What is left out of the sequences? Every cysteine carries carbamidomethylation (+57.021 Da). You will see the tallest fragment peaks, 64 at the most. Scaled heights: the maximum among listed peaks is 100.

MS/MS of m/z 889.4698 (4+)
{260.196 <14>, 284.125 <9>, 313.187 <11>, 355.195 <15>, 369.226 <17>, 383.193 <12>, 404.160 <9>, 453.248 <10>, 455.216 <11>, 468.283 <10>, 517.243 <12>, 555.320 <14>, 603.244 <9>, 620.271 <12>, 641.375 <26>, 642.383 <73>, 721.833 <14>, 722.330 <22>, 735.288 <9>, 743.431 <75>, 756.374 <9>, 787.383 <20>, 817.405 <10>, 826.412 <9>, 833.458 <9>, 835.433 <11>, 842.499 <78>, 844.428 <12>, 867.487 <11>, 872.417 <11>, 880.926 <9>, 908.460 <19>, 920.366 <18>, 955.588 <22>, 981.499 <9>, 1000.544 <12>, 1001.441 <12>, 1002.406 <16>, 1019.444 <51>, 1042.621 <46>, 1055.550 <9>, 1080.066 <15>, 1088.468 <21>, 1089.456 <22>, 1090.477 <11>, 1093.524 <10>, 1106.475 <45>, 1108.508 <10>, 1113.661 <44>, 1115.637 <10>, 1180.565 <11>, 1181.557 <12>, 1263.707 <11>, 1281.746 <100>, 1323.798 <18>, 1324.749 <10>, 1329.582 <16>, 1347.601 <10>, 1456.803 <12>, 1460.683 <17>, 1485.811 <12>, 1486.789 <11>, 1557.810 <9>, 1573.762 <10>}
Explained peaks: y2 at 260.20; int PAD at 284.13; y6-NH3++ at 313.19; int PADV at 383.19; int PGSLL at 468.28; b6-NH3 at 603.24; b6 at 620.27; y13++ at 641.38; y6 at 642.38; b7 at 735.29; y7 at 743.43; y8 at 842.50; b9 at 920.37; y9 at 955.59; b10-H2O at 1001.44; b10-NH3 at 1002.41; b10 at 1019.44; y10 at 1042.62; b11-H2O at 1088.47; b11-NH3 at 1089.46; b11 at 1106.48; y11 at 1113.66; y13 at 1281.75; b14-H2O at 1329.58; b14 at 1347.60; b15 at 1460.68; y15 at 1485.81; b16 at 1573.76
Putative peptide: ASFANEDGQVSPGSLLLAGAIAGM(+15.99)PAASLVTPADVIK, 90%
Calculated mass: 3553.8338 Da; Precursor mass error: +4.6 ppm; Bonds covered: 17 of 36; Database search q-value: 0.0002; From protein: Electrogenic aspartate/glutamate antiporter SLC25A13, mitochondrial (SLC25A13, Q9UJS0); Position in protein: 509-545; Organism: Homo sapiens

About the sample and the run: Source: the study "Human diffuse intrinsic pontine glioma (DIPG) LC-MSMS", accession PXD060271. The origin of the sample is Homo sapiens. The sample: material: cells; extract: anti-Flag immunoprecipitation. Enzyme: trypsin. Data were collected with HCD fragmentation on Q Exactive HF.